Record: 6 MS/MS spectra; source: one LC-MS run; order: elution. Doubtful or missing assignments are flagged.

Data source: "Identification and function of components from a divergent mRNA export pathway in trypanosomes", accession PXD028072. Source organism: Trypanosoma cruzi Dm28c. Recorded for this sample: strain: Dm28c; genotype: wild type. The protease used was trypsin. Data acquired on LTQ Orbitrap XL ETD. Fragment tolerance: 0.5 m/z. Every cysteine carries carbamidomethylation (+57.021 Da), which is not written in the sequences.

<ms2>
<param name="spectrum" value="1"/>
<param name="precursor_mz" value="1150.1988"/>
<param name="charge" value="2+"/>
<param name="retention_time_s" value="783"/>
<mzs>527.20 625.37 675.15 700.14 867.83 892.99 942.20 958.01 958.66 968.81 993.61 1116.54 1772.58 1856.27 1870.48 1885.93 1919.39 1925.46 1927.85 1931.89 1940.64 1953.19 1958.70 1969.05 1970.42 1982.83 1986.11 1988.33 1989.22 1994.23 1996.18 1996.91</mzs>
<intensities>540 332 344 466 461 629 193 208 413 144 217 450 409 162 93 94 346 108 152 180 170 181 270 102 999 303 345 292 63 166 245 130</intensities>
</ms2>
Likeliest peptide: no reliable match
Precursor neutral mass: 2298.383 Da

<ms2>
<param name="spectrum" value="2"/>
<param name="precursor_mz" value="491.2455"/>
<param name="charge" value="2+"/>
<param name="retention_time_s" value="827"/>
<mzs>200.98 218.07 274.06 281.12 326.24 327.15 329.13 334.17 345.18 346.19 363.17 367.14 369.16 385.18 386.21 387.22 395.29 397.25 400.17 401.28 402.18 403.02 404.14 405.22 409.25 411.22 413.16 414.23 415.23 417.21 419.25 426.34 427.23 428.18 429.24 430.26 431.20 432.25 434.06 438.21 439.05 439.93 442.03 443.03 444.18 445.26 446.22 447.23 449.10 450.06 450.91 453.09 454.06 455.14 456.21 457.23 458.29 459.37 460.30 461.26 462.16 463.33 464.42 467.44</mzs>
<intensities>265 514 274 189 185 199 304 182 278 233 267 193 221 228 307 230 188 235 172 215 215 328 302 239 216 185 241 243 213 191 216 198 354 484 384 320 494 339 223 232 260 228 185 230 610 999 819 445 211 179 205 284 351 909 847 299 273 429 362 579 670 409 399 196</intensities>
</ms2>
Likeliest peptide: unidentified
Precursor neutral mass: 980.476 Da

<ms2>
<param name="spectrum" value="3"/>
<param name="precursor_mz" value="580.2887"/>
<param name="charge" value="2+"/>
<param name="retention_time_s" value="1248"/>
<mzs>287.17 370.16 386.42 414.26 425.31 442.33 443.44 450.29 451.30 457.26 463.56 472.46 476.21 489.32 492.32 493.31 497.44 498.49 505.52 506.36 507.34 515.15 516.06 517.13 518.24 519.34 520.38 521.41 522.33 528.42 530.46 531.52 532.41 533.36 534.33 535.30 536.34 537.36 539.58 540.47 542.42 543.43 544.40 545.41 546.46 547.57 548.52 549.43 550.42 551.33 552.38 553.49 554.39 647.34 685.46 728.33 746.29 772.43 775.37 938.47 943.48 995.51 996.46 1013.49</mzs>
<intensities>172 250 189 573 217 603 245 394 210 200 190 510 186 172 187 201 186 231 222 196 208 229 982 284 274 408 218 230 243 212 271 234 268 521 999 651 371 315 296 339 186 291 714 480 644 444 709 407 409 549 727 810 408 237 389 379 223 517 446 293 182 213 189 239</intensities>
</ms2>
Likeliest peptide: ESGNSDRPLGK
Est. probability: 99%
Elemental formula: C46H78N16O19; Explained intensity: 20%; From protein: Mitochondrial RNA binding complex 1 subunit (TCDM_03925, V5BHU4); Precursor neutral mass: 1158.563 Da
Explained peaks: {"370.16": "b4-H2O", "414.26": "y4", "457.26": "b5-H2O", "472.46": "y9²⁺", "516.06": "y10²⁺", "685.46": "y6", "746.29": "b7", "772.43": "y7", "938.47": "b9-H2O", "943.48": "y9", "995.51": "b10-H2O", "1013.49": "b10"}

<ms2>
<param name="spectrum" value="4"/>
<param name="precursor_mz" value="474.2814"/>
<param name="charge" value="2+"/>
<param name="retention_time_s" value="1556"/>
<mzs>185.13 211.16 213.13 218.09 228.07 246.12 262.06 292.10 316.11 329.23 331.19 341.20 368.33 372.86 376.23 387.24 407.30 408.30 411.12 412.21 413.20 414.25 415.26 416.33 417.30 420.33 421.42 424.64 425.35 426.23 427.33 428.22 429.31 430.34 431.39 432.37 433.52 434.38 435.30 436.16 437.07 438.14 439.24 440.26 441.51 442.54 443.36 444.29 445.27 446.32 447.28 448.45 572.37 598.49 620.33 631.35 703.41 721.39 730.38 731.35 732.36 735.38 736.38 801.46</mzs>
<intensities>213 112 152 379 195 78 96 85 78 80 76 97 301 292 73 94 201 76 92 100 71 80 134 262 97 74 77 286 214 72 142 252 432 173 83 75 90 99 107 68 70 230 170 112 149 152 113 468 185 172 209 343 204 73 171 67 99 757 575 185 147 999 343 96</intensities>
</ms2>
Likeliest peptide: VLYKPEAK
Est. probability: 95%
Elemental formula: C45H74N10O12; Explained intensity: 36%; Precursor neutral mass: 946.548 Da
Explained peaks: {"185.13": "a2", "213.13": "b2", "218.09": "y2", "329.23": "y3-H2O", "368.33": "y6²⁺", "376.23": "b3", "444.29": "y4", "445.27": "y4+i", "572.37": "y5", "730.38": "b6", "731.35": "b6+i", "735.38": "y6", "736.38": "y6+i", "801.46": "b7"}

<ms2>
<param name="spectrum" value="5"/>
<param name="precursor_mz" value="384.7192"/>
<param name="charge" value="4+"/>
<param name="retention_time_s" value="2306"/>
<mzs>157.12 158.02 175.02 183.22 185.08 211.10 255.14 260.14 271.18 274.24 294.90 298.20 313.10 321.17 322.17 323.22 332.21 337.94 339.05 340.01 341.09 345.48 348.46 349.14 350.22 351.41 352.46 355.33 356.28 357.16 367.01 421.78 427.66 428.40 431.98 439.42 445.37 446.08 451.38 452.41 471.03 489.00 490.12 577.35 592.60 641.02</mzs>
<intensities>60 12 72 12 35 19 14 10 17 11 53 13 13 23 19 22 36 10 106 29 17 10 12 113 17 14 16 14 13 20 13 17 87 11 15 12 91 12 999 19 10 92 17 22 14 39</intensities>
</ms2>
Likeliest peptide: no reliable match
Precursor neutral mass: 1534.848 Da

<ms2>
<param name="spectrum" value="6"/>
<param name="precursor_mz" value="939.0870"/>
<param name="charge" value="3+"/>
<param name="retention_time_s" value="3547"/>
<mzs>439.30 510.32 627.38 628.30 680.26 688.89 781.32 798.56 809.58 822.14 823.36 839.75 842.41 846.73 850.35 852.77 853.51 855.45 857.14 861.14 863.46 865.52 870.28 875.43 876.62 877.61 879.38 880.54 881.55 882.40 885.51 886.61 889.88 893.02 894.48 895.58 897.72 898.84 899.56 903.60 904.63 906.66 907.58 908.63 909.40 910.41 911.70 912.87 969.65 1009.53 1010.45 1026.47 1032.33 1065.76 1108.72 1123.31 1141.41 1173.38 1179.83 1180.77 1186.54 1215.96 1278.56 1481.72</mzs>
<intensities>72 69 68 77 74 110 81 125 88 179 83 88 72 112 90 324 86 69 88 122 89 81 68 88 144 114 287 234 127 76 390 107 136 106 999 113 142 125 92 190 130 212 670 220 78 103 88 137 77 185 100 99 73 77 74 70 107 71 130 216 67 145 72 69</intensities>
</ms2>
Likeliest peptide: GTGGLAPDEPEAQQQYFFGPYEEER
Est. probability: 90%
Elemental formula: C125H175N31O44; Explained intensity: 13%; From protein: Uncharacterized protein (TCDM_00039, V5DUH5); Precursor neutral mass: 2814.239 Da
Explained peaks: {"439.30": "b6-H2O", "798.56": "b9", "822.14": "b16²⁺", "861.14": "y13²⁺", "879.38": "y7", "1009.53": "y16²⁺ or y8-NH3", "1026.47": "y8", "1215.96": "y20²⁺"}